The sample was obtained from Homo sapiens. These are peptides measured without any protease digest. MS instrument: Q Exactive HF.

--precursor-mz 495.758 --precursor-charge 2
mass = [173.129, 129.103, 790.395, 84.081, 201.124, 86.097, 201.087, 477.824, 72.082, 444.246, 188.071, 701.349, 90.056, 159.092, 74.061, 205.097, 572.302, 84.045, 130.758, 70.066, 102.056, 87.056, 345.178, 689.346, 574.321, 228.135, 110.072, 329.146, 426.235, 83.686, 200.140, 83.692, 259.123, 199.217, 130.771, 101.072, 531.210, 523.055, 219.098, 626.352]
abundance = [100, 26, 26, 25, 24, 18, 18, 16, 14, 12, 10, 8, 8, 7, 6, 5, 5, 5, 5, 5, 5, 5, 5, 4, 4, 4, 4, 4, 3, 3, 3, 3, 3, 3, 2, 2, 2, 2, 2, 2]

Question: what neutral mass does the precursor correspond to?
With 1.00728 as the proton mass, (m/z − 1.00728) × 2 = 989.501 Da.

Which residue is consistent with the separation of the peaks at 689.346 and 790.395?
Here the gap is 101.049, a match for threonine (T) with its residue mass of 101.048.

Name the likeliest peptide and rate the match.
SLTDKVQEA
Match confidence: high, 99%

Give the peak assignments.
72.082 (immonium V), 74.061 (immonium T), 84.045 (immonium E-H2O), 84.081 (immonium K-NH3), 86.097 (immonium L/I), 90.056 (y1+), 101.072 (immonium Q), 102.056 (immonium E), 173.129 (a2+), 200.140 (int(VQ-CO)), 201.087 (y2-H2O+), 201.124 (b2+), 219.098 (y2+), 228.135 (int(VQ)), 329.146 (y3-H2O+), 345.178 (y6++), 444.246 (int(TDKV)), 574.321 (y5+), 626.352 (b6-H2O+), 689.346 (y6+), 790.395 (y7+)

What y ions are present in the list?
y1, y2, y5, y6 and y7.

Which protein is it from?
Histone-lysine N-methyltransferase 2A (KMT2A, Q03164), residues 3692 to 3700.